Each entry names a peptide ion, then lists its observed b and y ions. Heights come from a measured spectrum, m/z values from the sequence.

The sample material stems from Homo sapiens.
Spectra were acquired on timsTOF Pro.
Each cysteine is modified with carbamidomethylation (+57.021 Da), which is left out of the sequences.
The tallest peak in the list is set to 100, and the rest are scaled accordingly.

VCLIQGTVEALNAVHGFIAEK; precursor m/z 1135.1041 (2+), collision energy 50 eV
260.106	32	b2+
276.155	11	y2+
347.193	41	y3+
373.190	80	b3+
460.277	61	y4+
486.274	72	b4+
607.345	31	y5+
614.333	12	b5+
664.366	48	y6+
671.354	71	b6+
772.402	24	b7+
801.425	12	y7+
871.471	34	b8+
900.494	60	y8+
971.531	43	y9+
1000.513	27	b9+
1085.574	100	y10+
1184.634	23	b11+
1198.658	47	y11+
1398.738	24	y13+
1468.783	27	b14+
1655.875	63	y16+

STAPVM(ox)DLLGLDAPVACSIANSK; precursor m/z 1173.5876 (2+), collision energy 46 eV
348.188	100	y3+
419.225	73	y4+
456.245	58	b5+
619.341	73	y6+
718.308	31	b7+
779.372	52	y7+
831.392	61	b8+
850.409	44	y8+
944.476	82	b9+
949.477	11	y9+
1046.530	43	y10+
1114.581	45	b11+
1117.567	23	y11+
1229.608	44	b12+
1232.594	48	y12+
1300.645	49	b13+
1402.699	41	y14+
1515.784	25	y15+

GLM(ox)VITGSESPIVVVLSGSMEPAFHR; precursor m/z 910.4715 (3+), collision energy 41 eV
312.178	26	y2+
318.148	100	b3+
417.217	79	b4+
516.240	51	y9++
530.283	10	y4+
530.301	49	b5+
616.298	60	y11++
627.336	31	y5+
631.348	44	b6+
688.370	51	b7+
756.379	47	y6+
821.443	50	y15++
869.969	33	y16++
887.419	53	y7+
974.451	47	y8+
978.006	47	y18++
1021.522	93	y19++
1031.473	54	y9+
1050.033	61	y20++
1088.529	12	b11+
1100.557	74	y21++
1118.505	40	y10+
1157.099	89	y22++
1206.633	34	y23++
1231.589	38	y11+
1300.682	18	b13+
1330.657	38	y12+
1399.750	21	b14+
1429.726	47	y13+
1528.794	21	y14+

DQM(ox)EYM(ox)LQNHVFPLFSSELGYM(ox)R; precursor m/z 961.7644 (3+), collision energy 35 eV
244.093	26	b2+
391.128	54	b3+
485.218	31	y3+
520.171	42	b4+
542.239	100	y4+
655.323	21	y5+
658.321	40	y11++
683.234	30	b5+
711.295	46	b11++
731.855	24	y12++
784.366	30	y6+
784.829	43	b12++
830.270	5	b6+
833.355	32	b13++
849.919	22	y14++
871.398	23	y7+
889.897	6	b14++
906.941	34	y15++
943.354	7	b7+
958.430	38	y8+
963.432	67	b15++
970.970	17	y16++
1006.948	30	b16++
1027.512	25	y17++
1050.464	26	b17++
1071.412	5	b8+
1101.030	42	y18++
1105.498	25	y9+
1171.527	29	b19++
1182.561	25	y19++
1218.582	18	y10+
1247.083	13	y20++
1315.635	25	y11+
1320.600	48	y21++

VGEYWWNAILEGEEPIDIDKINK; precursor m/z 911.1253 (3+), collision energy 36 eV
286.140	89	b3+
423.240	85	y7++
449.203	50	b4+
502.335	24	y4+
528.308	77	y9++
592.830	49	y10++
617.362	23	y5+
635.282	73	b5+
685.862	61	y12++
730.446	49	y6+
750.383	71	y13++
806.925	79	y14++
821.362	31	b6+
845.473	20	y7+
863.467	73	y15++
935.405	37	b7+
956.007	56	y17++
958.557	24	y8+
1006.442	42	b8+
1049.047	58	y18++
1055.609	45	y9+
1119.526	49	b9+
1142.086	100	y19++
1184.652	66	y10+
1223.618	57	y20++
1288.139	37	y21++
1293.132	52	b22++
1316.650	58	y22++
1370.716	11	y12+
1547.717	13	b13+

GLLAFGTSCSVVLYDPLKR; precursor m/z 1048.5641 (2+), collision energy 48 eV
284.197	70	b3+
303.214	68	y2+
355.234	63	b4+
502.302	32	b5+
513.351	100	y4+
559.324	60	b6+
628.378	48	y5+
660.372	22	b7+
747.404	50	b8+
791.441	66	y6+
904.525	56	y7+
994.466	22	b10+
1003.594	29	y8+
1102.662	23	y9+
1192.603	10	b12+
1436.757	11	y12+
1537.804	22	y13+
1594.826	44	y14+

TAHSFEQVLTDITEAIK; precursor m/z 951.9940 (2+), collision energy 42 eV
260.197	39	y2+
310.151	100	b3+
331.234	27	y3+
397.183	44	b4+
460.277	36	y4+
544.251	58	b5+
561.324	43	y5+
673.294	53	b6+
674.408	22	y6+
789.435	41	y7+
801.353	87	b7+
890.483	44	y8+
900.421	25	b8+
1003.567	34	y9+
1013.505	22	b9+
1102.635	18	y10+
1114.553	30	b10+
1229.580	35	b11+
1230.694	36	y11+
1342.664	7	b12+
1359.737	23	y12+
1443.711	27	b13+
1593.837	15	y14+

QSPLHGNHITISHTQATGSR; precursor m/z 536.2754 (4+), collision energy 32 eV
216.098	21	b2+
319.172	33	y3+
420.220	47	y4+
429.215	45	y8++
436.212	68	b8++
491.257	100	y5+
529.273	54	y10++
543.278	22	b10++
579.797	48	y11++
619.316	54	y6+
620.315	6	b6+
704.868	19	y13++
720.363	21	y7+
734.358	21	b7+
790.400	34	y15++
857.422	20	y8+
944.454	12	y9+
1057.538	16	y10+
1158.586	5	y11+

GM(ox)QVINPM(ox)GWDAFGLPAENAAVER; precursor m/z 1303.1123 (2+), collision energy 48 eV
403.230	100	y3+
432.191	62	b4+
545.275	29	b5+
659.318	66	b6+
659.347	90	y6+
859.427	85	y8+
903.406	43	b8+
956.480	53	y9+
1126.585	44	y11+